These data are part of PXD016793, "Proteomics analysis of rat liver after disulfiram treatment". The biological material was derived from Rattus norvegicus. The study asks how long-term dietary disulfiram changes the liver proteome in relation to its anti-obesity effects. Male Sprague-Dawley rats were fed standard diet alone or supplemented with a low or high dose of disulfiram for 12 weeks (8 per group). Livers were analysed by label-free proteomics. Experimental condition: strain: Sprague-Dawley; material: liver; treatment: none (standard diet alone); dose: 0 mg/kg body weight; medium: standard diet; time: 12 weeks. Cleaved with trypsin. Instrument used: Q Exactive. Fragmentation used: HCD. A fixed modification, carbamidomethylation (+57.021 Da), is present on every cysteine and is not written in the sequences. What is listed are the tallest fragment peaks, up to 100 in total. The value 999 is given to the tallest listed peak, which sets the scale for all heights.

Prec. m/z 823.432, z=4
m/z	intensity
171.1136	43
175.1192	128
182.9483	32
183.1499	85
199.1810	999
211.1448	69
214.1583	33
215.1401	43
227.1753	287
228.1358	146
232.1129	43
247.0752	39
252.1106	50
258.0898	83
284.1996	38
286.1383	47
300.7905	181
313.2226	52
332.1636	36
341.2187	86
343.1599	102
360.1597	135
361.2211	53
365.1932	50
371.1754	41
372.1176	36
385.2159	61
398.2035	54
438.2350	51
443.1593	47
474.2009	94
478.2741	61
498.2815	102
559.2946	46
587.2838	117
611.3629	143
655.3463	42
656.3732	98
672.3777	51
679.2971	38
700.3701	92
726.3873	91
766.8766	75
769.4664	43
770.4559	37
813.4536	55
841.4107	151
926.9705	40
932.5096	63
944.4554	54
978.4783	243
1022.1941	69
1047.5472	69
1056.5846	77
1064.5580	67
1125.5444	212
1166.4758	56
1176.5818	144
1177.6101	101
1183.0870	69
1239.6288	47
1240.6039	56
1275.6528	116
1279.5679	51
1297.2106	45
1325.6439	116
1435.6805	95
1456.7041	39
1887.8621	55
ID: LLGGLDMLILNHITQTTMSLFHDDIHSVR [0.99]
Monoisotopic mass: 3289.6951 Da; Share of listed intensity explained: 62%; Backbone bonds with an ion: 17 of 28; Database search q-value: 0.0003; Observed mass: 3289.699 Da
Marked peaks: internal LG (171.1136), y1 (175.1192), a2 (199.1810), internal IT (215.1401), b2 (227.1753), internal LN (228.1358), internal DM (247.0752), internal NH (252.1106), b3 (284.1996), internal GLD (286.1383), a4 (313.2226), internal MSL (332.1636), b4 (341.2187), internal GGLD (343.1599), internal LDM (360.1597), y3 (361.2211), internal LNH (365.1932), internal ILNH (478.2741), y4 (498.2815), y5 (611.3629), a7 (672.3777), b7 (700.3701), y6 (726.3873), b8 (813.4536), y7 (841.4107), y16++ (944.4554), y8 (978.4783), y27+++ (1022.1941), y9 (1125.5444), y20++ (1183.0870), y21++ (1239.6288), y11 (1325.6439), y12 (1456.7041)